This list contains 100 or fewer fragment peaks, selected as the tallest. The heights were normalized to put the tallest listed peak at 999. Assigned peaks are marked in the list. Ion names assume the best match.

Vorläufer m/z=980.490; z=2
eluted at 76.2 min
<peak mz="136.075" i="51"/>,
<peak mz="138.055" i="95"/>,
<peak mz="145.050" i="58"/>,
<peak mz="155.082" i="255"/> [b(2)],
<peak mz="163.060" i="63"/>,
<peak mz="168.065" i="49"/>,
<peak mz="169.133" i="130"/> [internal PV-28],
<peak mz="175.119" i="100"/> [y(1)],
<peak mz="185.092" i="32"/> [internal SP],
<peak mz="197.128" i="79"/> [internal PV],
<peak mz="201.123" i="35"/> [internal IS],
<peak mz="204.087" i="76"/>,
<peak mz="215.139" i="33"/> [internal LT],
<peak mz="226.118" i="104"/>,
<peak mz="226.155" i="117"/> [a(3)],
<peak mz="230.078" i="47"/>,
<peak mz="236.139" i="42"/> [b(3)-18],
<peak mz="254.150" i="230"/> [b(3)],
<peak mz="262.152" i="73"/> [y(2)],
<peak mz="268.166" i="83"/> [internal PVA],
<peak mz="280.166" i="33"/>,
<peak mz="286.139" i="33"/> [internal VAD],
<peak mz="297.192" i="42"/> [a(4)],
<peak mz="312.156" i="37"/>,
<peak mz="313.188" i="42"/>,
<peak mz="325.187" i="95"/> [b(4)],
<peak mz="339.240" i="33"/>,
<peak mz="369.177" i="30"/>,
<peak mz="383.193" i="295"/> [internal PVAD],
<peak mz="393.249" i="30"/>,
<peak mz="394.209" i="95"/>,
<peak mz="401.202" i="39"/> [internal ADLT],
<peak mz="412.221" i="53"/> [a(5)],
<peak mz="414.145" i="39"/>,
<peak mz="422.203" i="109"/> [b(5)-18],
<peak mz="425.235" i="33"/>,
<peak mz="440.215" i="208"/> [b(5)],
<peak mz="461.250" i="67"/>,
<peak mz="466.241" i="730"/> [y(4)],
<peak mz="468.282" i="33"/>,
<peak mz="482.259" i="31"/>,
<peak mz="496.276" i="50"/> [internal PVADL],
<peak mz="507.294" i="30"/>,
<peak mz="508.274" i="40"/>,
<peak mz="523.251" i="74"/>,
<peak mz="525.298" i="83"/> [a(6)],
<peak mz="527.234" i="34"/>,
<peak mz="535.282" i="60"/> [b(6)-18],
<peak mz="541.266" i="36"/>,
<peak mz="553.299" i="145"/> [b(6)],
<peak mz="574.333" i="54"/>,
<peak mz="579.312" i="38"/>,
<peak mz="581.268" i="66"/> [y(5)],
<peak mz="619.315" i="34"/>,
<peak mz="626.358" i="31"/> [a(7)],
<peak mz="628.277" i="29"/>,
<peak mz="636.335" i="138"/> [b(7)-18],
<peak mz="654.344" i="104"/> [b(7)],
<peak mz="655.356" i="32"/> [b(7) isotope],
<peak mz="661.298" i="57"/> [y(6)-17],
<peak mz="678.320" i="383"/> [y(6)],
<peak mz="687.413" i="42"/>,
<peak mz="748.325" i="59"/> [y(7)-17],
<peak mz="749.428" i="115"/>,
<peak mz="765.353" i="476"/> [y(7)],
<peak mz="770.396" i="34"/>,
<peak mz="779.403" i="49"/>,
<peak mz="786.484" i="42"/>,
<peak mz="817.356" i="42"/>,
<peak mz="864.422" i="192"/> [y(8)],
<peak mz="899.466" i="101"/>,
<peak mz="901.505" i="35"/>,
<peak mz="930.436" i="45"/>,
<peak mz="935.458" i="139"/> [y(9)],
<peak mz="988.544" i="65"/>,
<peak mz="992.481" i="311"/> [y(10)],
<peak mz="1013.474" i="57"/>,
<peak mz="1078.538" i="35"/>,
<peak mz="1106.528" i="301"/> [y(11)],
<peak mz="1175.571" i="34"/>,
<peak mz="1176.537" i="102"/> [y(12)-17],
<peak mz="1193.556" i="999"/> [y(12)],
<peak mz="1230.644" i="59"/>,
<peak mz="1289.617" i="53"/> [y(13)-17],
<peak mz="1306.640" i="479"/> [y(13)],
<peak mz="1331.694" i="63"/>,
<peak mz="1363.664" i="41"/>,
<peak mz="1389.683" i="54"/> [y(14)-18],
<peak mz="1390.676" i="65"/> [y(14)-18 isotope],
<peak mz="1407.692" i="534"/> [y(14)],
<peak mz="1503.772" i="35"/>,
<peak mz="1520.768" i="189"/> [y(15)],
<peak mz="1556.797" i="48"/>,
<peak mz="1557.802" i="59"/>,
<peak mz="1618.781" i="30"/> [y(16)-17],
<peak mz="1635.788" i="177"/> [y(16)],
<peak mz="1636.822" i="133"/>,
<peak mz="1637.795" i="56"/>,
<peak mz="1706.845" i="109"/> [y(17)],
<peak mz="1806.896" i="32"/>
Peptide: GPVADLTISNGAVSPDGFSR, probability 99%
Modifications: none
Formula: C84H134N24O30
Backbone bonds with an ion: 17 of 19
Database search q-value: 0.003
Precursor neutral mass: 1958.965 Da

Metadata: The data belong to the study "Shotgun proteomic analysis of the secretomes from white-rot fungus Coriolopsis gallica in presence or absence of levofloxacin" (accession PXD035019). Sample: Coriolopsis gallica. The sample: strain: CLBE55 (BRFM 3473); material: culture supernatant (secretome); medium: M7 medium with 300 µM CuSO4. The enzyme used for digestion was trypsin. Run on Q Exactive HF.